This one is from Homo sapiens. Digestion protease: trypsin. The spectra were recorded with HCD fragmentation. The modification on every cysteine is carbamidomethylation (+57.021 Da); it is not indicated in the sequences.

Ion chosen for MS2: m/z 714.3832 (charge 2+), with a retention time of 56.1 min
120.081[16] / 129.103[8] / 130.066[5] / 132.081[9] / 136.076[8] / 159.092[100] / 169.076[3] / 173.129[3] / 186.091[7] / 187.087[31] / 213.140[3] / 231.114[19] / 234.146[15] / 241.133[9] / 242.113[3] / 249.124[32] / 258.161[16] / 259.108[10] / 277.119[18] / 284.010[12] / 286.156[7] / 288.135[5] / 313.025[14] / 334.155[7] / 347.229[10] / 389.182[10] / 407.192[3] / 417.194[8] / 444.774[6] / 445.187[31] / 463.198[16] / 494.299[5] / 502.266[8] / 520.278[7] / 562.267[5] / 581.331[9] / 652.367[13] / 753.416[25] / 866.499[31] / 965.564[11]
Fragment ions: 234.146 -> y2 +SK, 347.229 -> y3 +I, 494.299 -> y4 +F, 581.331 -> y5 +S, 652.367 -> y6 +A, 753.416 -> y7 +T, 866.499 -> y8 +I, 965.564 -> y9 +V, 277.119 -> b2 +EF, 463.198 -> b3 +W, 562.267 -> b4 +V, 129.103 -> y1-18, 259.108 -> b2-18, 445.187 -> b3-18, 249.124 -> a2, 258.161 -> int(WV-28), 286.156 -> int(WV), 334.155 -> int(FW), 407.192 -> int(TASF), 120.081 -> imm. F, 159.092 -> imm. W
Leading candidate: EFWVITASFISK (confidence 99%)
Modified residues: none
Chemical formula: C70H102N14O18
Precursor error: +1.5 ppm
Bonds covered: 9 of 11
Protein: Dynein axonemal heavy chain 14 (DNAH14, Q0VDD8)